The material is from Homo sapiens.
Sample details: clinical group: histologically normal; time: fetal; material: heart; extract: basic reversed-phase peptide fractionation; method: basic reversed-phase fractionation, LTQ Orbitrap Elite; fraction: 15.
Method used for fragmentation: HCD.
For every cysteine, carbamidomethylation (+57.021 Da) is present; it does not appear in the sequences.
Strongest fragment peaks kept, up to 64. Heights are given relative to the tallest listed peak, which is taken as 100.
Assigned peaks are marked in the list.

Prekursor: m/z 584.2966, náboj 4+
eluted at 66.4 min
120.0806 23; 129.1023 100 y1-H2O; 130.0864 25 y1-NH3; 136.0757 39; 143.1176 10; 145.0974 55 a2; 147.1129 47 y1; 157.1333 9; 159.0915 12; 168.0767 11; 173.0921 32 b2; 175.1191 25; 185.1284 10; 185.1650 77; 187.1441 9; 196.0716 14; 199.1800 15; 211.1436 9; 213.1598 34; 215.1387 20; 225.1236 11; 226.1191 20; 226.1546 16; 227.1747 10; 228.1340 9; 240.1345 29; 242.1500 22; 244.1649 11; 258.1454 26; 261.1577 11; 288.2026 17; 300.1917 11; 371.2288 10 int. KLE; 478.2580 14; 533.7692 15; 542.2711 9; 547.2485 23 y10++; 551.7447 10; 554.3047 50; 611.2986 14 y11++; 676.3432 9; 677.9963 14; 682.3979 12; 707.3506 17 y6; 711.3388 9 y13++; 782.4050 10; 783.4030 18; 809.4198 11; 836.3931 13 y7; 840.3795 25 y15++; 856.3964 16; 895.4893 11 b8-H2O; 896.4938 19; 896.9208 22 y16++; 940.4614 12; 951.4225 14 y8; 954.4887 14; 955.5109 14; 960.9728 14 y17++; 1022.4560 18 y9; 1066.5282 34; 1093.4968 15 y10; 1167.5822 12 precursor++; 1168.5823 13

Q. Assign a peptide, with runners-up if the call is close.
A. TALQKLEEAEKAADESERGMK
Confidence: firm, 99%
Alternatives: none found

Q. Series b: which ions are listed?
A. b2.

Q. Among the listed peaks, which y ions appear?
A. y1, y6, y7, y8, y9, y10, y11, y13, y15, y16 and y17.

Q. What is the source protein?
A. Tropomyosin beta chain (TPM2, P07951), residues 108 to 128; the same sequence is also encoded elsewhere (other genes: 3).

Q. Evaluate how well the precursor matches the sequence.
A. The expected m/z is 584.2956, making the error +1.7 ppm.